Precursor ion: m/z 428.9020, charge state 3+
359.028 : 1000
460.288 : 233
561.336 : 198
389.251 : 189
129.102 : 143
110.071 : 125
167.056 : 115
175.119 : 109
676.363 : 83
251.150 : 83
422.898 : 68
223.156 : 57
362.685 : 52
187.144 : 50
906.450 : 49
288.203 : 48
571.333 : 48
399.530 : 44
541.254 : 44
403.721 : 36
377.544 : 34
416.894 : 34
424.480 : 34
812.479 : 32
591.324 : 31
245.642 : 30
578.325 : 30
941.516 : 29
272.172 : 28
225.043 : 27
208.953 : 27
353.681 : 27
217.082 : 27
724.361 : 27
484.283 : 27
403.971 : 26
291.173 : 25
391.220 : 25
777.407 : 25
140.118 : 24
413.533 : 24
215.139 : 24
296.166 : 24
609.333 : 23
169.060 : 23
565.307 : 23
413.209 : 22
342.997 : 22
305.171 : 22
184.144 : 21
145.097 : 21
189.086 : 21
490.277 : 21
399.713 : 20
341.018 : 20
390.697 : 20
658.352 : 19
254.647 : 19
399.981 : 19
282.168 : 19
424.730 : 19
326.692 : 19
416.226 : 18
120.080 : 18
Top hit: HLKETDTATLR (secure, 99%)
Modifications: none
Chemical formula: C54H93N17O19
Calculated mass: 1283.6834 Da
Precursor mass error: +0.6 ppm
Intensity explained: 44%
Observed mass: 1283.684 Da
Identified fragments:
m/z 175.12: y1
m/z 288.20: y2
m/z 389.25: y3
m/z 460.29: y4
m/z 561.34: y5
m/z 676.36: y6
m/z 777.41: y7
m/z 906.45: y8
m/z 251.15: b2
m/z 254.65: b4²⁺
m/z 609.33: b5
m/z 305.17: b5²⁺
m/z 724.36: b6
m/z 362.69: b6²⁺
m/z 413.21: b7²⁺
m/z 658.35: y6-H2O
m/z 490.28: b4-H2O
m/z 245.64: b4-H2O²⁺
m/z 591.32: b5-H2O
m/z 296.17: b5-H2O²⁺
m/z 353.68: b6-H2O²⁺
m/z 223.16: a2
m/z 422.90: precursor-H2O³⁺
m/z 187.14: internal TL-CO
m/z 189.09: internal TD-CO
m/z 215.14: internal TL
m/z 217.08: internal TD
m/z 110.07: imm. H

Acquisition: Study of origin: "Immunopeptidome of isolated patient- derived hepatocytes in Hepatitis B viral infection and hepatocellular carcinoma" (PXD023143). Species: Homo sapiens. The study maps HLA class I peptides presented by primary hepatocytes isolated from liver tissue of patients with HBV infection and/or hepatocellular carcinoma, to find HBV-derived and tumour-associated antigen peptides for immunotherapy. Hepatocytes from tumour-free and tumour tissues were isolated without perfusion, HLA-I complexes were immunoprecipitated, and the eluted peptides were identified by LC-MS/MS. Sample details: extract: HLA-I bound peptides (immunoprecipitation). Data were acquired on peptides that had not been treated with a protease. MS/MS on Orbitrap Fusion Lumos, fragmentation by HCD.